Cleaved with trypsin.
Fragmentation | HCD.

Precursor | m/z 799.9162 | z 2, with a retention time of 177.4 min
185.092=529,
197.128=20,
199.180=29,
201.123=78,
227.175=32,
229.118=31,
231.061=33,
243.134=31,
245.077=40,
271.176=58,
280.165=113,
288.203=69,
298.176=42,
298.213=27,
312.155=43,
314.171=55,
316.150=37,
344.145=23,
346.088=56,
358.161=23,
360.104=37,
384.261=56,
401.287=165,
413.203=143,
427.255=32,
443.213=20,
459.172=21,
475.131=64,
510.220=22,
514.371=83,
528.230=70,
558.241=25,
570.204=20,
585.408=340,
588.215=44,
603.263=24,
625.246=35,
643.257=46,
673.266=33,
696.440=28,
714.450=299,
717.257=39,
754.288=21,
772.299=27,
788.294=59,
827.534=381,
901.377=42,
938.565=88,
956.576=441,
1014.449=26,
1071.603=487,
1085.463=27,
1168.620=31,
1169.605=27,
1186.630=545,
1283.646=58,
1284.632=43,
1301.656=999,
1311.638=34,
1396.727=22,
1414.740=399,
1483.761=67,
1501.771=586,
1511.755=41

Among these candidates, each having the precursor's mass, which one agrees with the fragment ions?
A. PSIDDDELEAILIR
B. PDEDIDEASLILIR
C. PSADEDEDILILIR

Answer: A (PSIDDDELEAILIR).

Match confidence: confident
Matched peaks:
288.203	y(2)
401.287	y(3)
514.371	y(4)
585.408	y(5)
714.450	y(6)
827.534	y(7)
956.576	y(8)
1071.603	y(9)
1186.630	y(10)
1301.656	y(11)
1414.740	y(12)
1501.771	y(13)
185.092	b(2)
298.176	b(3)
413.203	b(4)
528.230	b(5)
643.257	b(6)
772.299	b(7)
1085.463	b(10)
1311.638	b(12)
271.176	y(2)-NH3
384.261	y(3)-NH3
696.440	y(6)-H2O
938.565	y(8)-H2O
1168.620	y(10)-H2O
1169.605	y(10)-NH3
1283.646	y(11)-H2O
1284.632	y(11)-NH3
1396.727	y(12)-H2O
1483.761	y(13)-H2O
280.165	b(3)-H2O
510.220	b(5)-H2O
625.246	b(6)-H2O
754.288	b(7)-H2O
199.180	int. IL-CO
201.123	int. SI
227.175	int. IL
229.118	int. ID
231.061	int. DD
243.134	int. EL
245.077	int. DE
298.213	int. AIL
314.171	int. LEA
316.150	int. SID
344.145	int. IDD
346.088	int. DDD
358.161	int. DEL
360.104	int. DDE
427.255	int. LEAI
443.213	int. ELEA
459.172	int. IDDD
475.131	int. DDDE